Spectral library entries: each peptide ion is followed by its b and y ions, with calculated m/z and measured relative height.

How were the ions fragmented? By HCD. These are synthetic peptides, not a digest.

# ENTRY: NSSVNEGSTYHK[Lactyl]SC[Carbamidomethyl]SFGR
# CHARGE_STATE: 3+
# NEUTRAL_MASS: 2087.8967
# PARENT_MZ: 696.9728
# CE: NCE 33
                     m/z    RelativeIntensity [%]                      Ion
==========================================================================
                 175.119                       42                      y1+
                 202.082                      100                      b2+
                 232.140                       14                      y2+
                 289.114                       10                      b3+
                 379.209                       16                      y3+
                 466.241                       18                      y4+
                 729.825                       16                    y12++
                1458.643                       16                     y12+

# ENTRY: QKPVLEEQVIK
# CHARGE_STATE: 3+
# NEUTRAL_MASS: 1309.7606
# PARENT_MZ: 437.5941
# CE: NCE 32
                     m/z    RelativeIntensity [%]                      Ion
==========================================================================
                 147.113                      100                      y1+
                 244.166                        6                     y4++
                 257.161                       10                      b2+
                 260.197                       40                      y2+
                 283.687                        2                     b5++
                 354.214                       16                      b3+
                 359.265                       20                      y3+
                 429.750                        4                     y7++
                 453.282                       17                      b4+
                 487.324                       24                      y4+
                 527.811                       17                     y9++
                 591.858                        4                    y10++
                 616.366                       51                      y5+
                 695.409                        3                      b6+
                 745.409                       77                      y6+
                 858.493                       27                      y7+
                 952.510                        2                      b8+
                1054.614                       11                      y9+

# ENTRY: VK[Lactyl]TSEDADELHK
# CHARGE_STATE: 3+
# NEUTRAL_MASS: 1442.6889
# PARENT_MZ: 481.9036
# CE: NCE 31
                     m/z    RelativeIntensity [%]                      Ion
==========================================================================
                 142.589                        1                     y2++
                 147.113                       81                      y1+
                 199.132                        2                     y3++
                 201.123                      100                     b3++
                 263.653                        5                     y4++
                 284.172                       54                      y2+
                 300.192                       88                      b2+
                 309.161                        5                     b5++
                 321.166                       24                     y5++
                 356.685                       25                     y6++
                 366.674                        5                     b6++
                 397.256                       21                      y3+
                 401.239                       31                      b3+
                 414.198                       10                     y7++
                 488.271                       16                      b4+
                 522.236                       24                     y9++
                 526.298                       39                      y4+
                 572.759                       34                    y10++
                 617.314                       11                      b5+
                 641.325                       67                      y5+
                 649.299                        8                    b11++
                 672.818                       17                    y11++
                 712.362                       38                      y6+
                 732.341                       30                      b6+
                 803.378                        1                      b7+
                 827.389                       42                      y7+
                 956.432                       28                      y8+
                1043.464                       18                      y9+
                1144.512                        5                     y10+